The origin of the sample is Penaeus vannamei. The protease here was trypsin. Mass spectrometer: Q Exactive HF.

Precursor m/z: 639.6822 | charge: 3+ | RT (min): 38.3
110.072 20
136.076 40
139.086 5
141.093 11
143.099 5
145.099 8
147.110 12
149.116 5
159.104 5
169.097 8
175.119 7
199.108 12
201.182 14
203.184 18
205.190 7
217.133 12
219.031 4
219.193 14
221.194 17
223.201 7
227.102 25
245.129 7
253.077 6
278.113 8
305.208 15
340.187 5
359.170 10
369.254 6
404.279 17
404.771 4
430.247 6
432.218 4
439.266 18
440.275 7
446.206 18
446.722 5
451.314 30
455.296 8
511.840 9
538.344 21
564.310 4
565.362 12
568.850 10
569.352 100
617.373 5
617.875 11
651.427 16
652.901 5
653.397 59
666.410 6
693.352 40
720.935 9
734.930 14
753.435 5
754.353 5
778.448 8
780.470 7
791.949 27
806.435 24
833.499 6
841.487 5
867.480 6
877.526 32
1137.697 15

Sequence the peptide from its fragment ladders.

Precursor neutral mass is 1916.025 Da (m/z 639.6822, charge state 3+).

Reading the y ions from the C-terminus, with water plus a proton (19.018) as the start:
y1 451.314: +432.296 = K(+304.21)
y2 565.362: +114.048 = N
y3 666.410: +101.048 = T
y4 753.435: +87.025 = S
y5 867.480: +114.045 = N
Last y ion to whole peptide (MH+): 1049.55 = a stretch of undetermined residues

b-ion ladder, read starting at the N-terminus, from a single proton (1.007):
b1 404.279: +403.272 = V with the terminal +304.21
b2 564.310: +160.031 = C(+57.02)
b3 693.352: +129.042 = E
b4 806.435: +113.083 = L/I

Given the precursor mass, the b ion at 806.435 and the y ion at 867.480 break bonds that are 244.12 apart: possibly F + P, or L/I + M (order not shown)

Result: (+304.21)-VC(+57.02)EL<gap 244.12>NSTNK(+304.21), incomplete where a mass is shown. Leu and Ile weigh the same, so both are written L.

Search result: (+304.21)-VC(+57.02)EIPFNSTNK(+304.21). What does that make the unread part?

The gap of 244.12 is PF, calculated 244.121.
Peptide mass: 1916.029 Da (calculated).

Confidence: confident
Peak annotations: b3 (693.35), y1 (451.31), b4 (806.44), b1 (404.28), y2 (565.36), y5 (867.48), y3 (666.41), y4 (753.44), b2 (564.31)